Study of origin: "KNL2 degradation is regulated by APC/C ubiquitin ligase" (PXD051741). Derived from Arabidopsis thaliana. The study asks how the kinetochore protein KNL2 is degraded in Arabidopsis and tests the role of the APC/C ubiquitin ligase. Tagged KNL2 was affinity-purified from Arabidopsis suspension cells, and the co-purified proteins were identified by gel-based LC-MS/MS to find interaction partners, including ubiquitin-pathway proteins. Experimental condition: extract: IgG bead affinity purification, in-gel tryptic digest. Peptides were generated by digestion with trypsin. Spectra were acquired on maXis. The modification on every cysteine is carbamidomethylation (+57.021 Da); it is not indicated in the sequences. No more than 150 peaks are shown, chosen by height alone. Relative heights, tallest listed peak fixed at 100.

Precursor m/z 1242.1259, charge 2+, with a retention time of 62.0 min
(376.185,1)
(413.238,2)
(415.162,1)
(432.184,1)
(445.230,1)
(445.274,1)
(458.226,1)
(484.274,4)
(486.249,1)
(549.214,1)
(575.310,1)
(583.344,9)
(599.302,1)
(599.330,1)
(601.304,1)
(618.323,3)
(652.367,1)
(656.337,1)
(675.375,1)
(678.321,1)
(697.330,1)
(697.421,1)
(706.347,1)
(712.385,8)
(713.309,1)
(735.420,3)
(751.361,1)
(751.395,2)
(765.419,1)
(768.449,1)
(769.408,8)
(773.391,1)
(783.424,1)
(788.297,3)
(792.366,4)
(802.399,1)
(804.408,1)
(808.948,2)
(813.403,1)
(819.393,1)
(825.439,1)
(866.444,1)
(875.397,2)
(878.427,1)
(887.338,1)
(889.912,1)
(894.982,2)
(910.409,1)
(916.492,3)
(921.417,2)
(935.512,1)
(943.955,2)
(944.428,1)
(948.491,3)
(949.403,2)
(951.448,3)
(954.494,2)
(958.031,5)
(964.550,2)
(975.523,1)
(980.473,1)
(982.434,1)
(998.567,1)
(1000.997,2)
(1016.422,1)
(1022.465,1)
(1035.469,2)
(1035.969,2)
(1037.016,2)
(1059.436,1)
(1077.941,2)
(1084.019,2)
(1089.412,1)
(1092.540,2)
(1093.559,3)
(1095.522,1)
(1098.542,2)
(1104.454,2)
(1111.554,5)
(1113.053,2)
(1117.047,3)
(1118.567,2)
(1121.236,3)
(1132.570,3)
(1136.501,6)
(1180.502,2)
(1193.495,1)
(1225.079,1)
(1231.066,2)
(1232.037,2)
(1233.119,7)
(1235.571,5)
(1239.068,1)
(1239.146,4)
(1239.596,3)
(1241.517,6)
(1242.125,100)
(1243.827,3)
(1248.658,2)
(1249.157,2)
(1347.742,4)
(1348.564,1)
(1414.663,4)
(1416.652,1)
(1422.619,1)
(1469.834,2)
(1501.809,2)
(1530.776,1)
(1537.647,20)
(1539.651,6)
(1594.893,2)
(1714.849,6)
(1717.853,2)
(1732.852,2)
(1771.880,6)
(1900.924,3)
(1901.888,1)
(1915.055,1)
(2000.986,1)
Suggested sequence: DAILAVEGPSPVVVSEGANTMDVGR
P(correct): 0.90
Lower-ranked matches: nothing close
Mods: none | Chemical formula: C105H175N29O38S | Theoretical neutral mass: 2482.2374 Da | Precursor error: -0.0 ppm | Explained intensity: 50% | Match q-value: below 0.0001 | Precursor neutral mass: 2482.237 Da | Order taken from the database: D1-I3, P11-V13, S15-A18, T20-R25
Fragment matches:
mz,ion
678.321,y6
792.366,y7
1136.501,y11
1235.571,y12
1530.776,y15
1714.849,y17
1771.880,y18
1900.924,y19
1092.540,y22(2+)
413.238,b4
484.274,b5
583.344,b6
712.385,b7
769.408,b8
866.444,b9
1248.658,b13
1347.742,b14
1416.652,y14-17
1084.019,y22-17(2+)
751.395,b8-18
1233.119,p-18(2+)
1242.125,p(2+)